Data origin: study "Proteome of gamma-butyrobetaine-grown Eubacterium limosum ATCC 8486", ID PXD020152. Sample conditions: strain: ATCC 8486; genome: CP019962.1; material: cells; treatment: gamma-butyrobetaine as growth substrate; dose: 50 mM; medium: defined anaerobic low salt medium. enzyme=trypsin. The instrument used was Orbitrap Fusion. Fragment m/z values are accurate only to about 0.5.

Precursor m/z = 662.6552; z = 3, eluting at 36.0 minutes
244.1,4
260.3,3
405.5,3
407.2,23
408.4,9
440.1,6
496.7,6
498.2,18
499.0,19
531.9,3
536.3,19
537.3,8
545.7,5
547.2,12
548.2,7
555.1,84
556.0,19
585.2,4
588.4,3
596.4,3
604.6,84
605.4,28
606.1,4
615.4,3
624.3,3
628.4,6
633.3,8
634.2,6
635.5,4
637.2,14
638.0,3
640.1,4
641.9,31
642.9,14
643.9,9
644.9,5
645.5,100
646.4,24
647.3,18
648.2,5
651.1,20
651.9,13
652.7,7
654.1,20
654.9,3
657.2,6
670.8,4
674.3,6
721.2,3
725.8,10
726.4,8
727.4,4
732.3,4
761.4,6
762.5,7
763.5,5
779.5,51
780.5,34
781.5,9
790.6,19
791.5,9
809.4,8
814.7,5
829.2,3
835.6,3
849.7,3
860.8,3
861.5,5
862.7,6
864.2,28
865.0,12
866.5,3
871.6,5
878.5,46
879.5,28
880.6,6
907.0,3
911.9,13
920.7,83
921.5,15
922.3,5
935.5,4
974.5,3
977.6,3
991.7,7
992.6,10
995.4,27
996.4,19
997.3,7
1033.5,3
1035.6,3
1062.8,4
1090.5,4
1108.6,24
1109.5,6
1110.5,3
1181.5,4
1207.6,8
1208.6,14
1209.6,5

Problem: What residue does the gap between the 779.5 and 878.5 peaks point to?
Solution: Gap of 99.0 observed, consistent with residue mass 99.1 for valine (V).

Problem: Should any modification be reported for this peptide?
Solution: Yes: carbamidomethylation on C2.

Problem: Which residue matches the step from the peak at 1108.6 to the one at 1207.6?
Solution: The observed gap, 99.0, agrees with the residue mass of valine (V), 99.1.

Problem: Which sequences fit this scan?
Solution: {"TC[Carbamidomethyl]DAVVYDALVNEEFLK": "99%"}

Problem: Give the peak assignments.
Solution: 260.3 (y2 +LK); 407.2 (y3 +F); 536.3 (y4 +E); 779.5 (y6 +NE); 878.5 (y7 +V); 531.9 (y9 2+ +AL); 547.2 (b5); 809.4 (b7 +VY); 995.4 (b9 +DA); 498.2 (b9 2+); 1108.6 (b10 +L); 555.1 (b10 2+); 1207.6 (b11 +V); 604.6 (b11 2+); 725.8 (b13 2+ +NE); 790.6 (b14 2+ +E); 864.2 (b15 2+ +F); 920.7 (b16 2+ +L); 244.1 (b2-H2O); 628.4 (b6-H2O); 408.4 (y3 isotope); 537.3 (y4 isotope); 879.5 (y7 isotope); 996.4 (b9 isotope); 1109.5 (b10 isotope)

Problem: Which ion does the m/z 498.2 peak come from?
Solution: m/z: 498.2 | Ion: b9 2+ | Description: the first 9 residues (TCDAVVYDA), charge 2+

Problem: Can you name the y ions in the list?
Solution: y2, y3, y4, y6, y7 and y9.

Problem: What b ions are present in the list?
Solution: b5, b7, b9, b10, b11, b13, b14, b15 and b16.

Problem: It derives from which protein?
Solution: Porphobilinogen deaminase (hemC, A0ABT5UPP7), residues 331 to 347 (shared; other genes: 1).